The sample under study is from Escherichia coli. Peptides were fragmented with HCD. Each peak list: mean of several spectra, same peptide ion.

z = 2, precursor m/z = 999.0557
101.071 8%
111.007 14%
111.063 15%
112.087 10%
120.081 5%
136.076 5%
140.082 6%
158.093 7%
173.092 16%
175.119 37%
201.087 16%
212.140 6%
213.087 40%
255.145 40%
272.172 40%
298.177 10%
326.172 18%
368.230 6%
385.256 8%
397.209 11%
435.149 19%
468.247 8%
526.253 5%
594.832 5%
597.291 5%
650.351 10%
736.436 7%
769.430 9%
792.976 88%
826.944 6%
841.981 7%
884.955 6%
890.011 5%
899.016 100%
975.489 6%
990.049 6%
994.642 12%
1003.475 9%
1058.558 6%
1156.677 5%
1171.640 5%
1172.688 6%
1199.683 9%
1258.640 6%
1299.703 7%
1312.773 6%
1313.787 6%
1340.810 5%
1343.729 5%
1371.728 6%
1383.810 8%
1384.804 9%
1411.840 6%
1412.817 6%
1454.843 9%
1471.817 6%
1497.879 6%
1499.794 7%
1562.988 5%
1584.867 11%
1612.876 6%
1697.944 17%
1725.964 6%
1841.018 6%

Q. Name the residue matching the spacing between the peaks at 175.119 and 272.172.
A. The step is 97.053; proline (P) has residue mass 97.053 and matches it.

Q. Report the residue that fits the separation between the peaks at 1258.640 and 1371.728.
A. Observed difference: 113.088. Matching residue: leucine or isoleucine (L/I). Residue mass: 113.084.

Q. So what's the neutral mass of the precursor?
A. Multiplying (m/z − 1.00728) by 2 gives a neutral mass of 1996.097 Da.

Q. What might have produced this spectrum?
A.
1) AEPDIAALAELAALQLLPR and a sodium ion in place of a proton (+21.982 Da), position not fixed by the fragments: high

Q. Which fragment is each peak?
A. 101.071: imm. Q; 112.087: imm. R-NH3; 158.093: y1-NH3; 173.092: a2; 175.119: y1; 201.087: b2; 213.087: int PD; 255.145: y2-NH3; 272.172: y2; 326.172: int PDI; 368.230: y3-NH3; 385.256: y3; 397.209: int PDIA; 468.247: int PDIAA; 526.253: b5; 597.291: b6; 736.436: y14++; 792.976: y15++; 841.981: y16-NH3++; 890.011: y17-H2O++; 899.016: y17++; 975.489: a10; 990.049: precursor-H2O++; 994.642: y9; 1003.475: b10; 1199.683: y11-NH3; 1258.640: b13; 1312.773: y12-NH3; 1313.787: y12-NH3 isotope; 1343.729: a14; 1371.728: b14; 1383.810: y13-NH3; 1384.804: y13-NH3 isotope; 1454.843: y14-NH3; 1499.794: b15; 1584.867: a16; 1612.876: b16; 1697.944: a17; 1725.964: b17

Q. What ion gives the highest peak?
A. That's y17++ at m/z 899.016, in other words the last 17 residues (PDIAALAELAALQLLPR), charge 2+.